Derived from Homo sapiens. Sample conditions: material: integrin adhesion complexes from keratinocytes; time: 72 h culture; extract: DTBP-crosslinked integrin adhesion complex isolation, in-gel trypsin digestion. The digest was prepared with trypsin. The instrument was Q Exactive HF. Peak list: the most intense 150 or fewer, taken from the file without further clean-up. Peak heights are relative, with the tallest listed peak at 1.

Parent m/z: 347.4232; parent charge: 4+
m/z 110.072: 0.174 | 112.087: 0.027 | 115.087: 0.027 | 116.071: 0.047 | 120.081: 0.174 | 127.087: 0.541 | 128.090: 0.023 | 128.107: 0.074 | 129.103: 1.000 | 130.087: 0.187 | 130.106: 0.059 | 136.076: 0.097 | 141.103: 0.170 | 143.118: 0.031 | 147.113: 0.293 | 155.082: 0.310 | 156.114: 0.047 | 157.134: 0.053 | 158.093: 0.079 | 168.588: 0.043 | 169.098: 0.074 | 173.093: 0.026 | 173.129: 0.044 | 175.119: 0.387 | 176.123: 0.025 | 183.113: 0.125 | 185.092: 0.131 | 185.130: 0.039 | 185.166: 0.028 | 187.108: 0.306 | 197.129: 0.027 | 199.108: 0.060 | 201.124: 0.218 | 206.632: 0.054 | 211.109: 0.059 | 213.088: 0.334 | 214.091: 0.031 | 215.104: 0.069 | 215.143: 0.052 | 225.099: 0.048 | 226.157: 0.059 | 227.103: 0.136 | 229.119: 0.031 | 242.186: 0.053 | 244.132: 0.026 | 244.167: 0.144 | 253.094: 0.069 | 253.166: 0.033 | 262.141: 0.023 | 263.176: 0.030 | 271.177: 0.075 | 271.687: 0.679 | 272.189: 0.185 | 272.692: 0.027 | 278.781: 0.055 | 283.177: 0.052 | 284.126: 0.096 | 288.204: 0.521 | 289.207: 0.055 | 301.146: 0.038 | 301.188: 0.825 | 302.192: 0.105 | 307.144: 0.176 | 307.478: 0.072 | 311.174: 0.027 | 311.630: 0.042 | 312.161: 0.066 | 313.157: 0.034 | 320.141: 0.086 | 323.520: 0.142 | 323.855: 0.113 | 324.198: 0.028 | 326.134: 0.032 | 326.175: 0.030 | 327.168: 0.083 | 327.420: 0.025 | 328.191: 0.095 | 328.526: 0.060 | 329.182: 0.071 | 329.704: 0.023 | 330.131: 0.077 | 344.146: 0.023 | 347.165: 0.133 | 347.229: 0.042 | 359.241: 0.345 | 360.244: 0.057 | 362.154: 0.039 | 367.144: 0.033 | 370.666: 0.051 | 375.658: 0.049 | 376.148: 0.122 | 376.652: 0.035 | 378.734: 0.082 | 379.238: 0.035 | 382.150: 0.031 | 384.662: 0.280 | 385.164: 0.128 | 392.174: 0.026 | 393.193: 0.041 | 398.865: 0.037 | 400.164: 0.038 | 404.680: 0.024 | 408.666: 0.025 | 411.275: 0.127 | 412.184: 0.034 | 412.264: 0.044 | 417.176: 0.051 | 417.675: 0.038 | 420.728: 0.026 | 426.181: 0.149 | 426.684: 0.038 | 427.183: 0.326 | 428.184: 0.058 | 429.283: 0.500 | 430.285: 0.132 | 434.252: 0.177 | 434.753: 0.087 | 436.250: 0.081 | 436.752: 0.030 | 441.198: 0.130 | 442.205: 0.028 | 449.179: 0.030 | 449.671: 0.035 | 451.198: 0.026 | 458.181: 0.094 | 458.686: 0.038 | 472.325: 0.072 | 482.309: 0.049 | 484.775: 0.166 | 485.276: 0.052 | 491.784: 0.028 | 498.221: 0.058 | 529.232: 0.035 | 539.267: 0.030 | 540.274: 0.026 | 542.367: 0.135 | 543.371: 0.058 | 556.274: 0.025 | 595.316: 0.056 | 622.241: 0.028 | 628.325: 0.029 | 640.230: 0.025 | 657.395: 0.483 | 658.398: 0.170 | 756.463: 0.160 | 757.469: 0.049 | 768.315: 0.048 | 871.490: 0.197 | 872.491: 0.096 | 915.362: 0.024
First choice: KN[+0.9840]HEEEM[+15.9949]LALR
Posterior probability: 95%
Formula: C57H95N17O21S | Monoisotopic mass: 1385.6609 Da | Error: +2.0 ppm | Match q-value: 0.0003 | Protein match: Keratin, type I cytoskeletal 16 (KRT16, P08779) | Location: 253-263 | Organism: Homo sapiens | Precursor neutral mass: 1385.664 Da
Peak assignments:
| m/z | ion |
|---|---|
| 110.072 | Imm-H |
| 112.087 | Imm-R-NH3 |
| 158.093 | y1-NH3 |
| 175.119 | y1 |
| 176.123 | y1 M+1 |
| 227.103 | b2-NH3 |
| 244.132 | b2 |
| 271.177 | y2-NH3 |
| 288.204 | y2 |
| 289.207 | y2 M+1 |
| 311.630 | b5-NH3++ |
| 320.141 | b5++ |
| 359.241 | y3 |
| 360.244 | y3 M+1 |
| 375.658 | b6-H2O++ |
| 376.148 | b6-NH3++ |
| 376.652 | b6-NH3++ M+1 |
| 384.662 | b6++ |
| 385.164 | b6++ M+1 |
| 449.179 | b7-H2O++ |
| 449.671 | b7-NH3++ |
| 458.181 | b7++ |
| 458.686 | b7++ M+1 |
| 472.325 | y4 |
| 768.315 | b6 |